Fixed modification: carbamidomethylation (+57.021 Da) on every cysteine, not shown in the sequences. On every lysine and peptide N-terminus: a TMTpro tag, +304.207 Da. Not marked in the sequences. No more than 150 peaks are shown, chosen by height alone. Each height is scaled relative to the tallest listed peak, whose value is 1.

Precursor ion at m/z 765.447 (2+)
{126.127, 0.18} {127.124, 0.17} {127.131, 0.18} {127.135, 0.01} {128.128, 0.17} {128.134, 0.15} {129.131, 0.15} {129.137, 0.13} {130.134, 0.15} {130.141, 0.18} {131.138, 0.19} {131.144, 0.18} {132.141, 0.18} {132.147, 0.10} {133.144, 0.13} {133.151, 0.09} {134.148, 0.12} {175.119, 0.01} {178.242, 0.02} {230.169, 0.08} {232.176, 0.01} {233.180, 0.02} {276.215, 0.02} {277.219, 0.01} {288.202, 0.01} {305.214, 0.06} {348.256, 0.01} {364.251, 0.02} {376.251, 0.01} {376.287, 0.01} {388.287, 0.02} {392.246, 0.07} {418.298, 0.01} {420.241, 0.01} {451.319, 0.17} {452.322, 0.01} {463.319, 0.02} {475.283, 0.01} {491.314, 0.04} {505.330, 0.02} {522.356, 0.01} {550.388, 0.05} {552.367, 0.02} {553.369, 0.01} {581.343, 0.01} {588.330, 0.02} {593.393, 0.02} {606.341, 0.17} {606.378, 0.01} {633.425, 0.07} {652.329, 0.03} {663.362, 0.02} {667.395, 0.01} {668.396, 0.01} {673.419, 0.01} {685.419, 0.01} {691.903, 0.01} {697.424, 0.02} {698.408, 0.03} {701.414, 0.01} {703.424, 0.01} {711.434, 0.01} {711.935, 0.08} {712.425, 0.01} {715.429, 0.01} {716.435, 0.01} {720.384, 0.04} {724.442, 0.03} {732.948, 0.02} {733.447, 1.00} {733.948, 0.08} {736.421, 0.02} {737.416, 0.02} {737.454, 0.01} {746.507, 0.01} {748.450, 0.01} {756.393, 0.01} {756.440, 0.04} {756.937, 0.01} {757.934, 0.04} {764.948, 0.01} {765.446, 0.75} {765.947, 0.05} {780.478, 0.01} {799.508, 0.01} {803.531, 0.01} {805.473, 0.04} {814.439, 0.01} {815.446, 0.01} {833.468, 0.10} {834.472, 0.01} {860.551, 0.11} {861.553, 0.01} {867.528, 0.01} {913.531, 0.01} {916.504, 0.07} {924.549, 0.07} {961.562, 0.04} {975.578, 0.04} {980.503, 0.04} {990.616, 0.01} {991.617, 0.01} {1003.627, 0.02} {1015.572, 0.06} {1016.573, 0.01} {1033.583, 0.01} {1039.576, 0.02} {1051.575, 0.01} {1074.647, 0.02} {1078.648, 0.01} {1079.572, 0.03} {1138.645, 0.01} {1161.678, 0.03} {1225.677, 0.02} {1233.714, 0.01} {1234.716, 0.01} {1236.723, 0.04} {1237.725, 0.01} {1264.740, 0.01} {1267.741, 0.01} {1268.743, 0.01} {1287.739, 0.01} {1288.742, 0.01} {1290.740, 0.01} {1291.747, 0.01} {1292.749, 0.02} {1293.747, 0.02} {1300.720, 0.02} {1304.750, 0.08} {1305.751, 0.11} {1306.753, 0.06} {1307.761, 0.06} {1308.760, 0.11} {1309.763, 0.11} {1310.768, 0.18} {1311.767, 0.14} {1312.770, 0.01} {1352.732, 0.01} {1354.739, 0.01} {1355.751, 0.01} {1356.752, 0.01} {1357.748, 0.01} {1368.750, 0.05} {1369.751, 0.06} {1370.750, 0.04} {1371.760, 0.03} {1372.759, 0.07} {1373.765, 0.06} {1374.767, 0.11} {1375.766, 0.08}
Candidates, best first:
1. SVDGGLM[Oxidation]VK, probability 0.99
PTMs: oxidation on M7
Bond coverage: 8 of 8
Protein: Afadin (AFDN, P55196)
Protein's organism: Homo sapiens
Observed mass: 1528.879 Da
Order not shown by the fragments: none
Explained peaks:
m/z 126.127: reporter ion
m/z 127.124: reporter ion
m/z 127.131: reporter ion
m/z 127.135: reporter ion
m/z 128.128: reporter ion
m/z 128.134: reporter ion
m/z 129.131: reporter ion
m/z 129.137: reporter ion
m/z 130.134: reporter ion
m/z 130.141: reporter ion
m/z 131.138: reporter ion
m/z 131.144: reporter ion
m/z 132.141: reporter ion
m/z 132.147: reporter ion
m/z 133.144: reporter ion
m/z 133.151: reporter ion
m/z 134.148: reporter ion
m/z 305.214: whole tag
m/z 364.251: a1
m/z 392.246: b1
m/z 451.319: y1
m/z 452.322: y1 13C
m/z 463.319: a2
m/z 491.314: b2
m/z 550.388: y2
m/z 588.330: b3-18
m/z 606.341: b3
m/z 633.425: y3-64
m/z 663.362: b4
m/z 697.424: y3
m/z 720.384: b5
m/z 733.447: precursor-64(2+)
m/z 733.948: precursor-64(2+) 13C
m/z 746.507: y4-64
m/z 756.440: precursor-18(2+)
m/z 756.937: precursor-18(2+) 13C
m/z 765.446: precursor(2+)
m/z 765.947: precursor(2+) 13C
m/z 803.531: y5-64
m/z 805.473: a6
m/z 833.468: b6
m/z 834.472: b6 13C
m/z 860.551: y6-64
m/z 861.553: y6-64 13C
m/z 867.528: y5
m/z 916.504: b7-64
m/z 924.549: y6
m/z 975.578: y7-64
m/z 980.503: b7
m/z 1015.572: b8-64
m/z 1016.573: b8-64 13C
m/z 1039.576: y7
m/z 1051.575: a8
m/z 1074.647: y8-64
m/z 1079.572: b8
m/z 1138.645: y8

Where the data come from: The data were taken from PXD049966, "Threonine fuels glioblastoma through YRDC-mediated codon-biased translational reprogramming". Organism(s): Homo sapiens. Sample details: strain: GSC456; material: glioblastoma stem cells; health: glioblastoma; fraction: 04. Proteolysis: trypsin. Acquired on Orbitrap Fusion Lumos with HCD.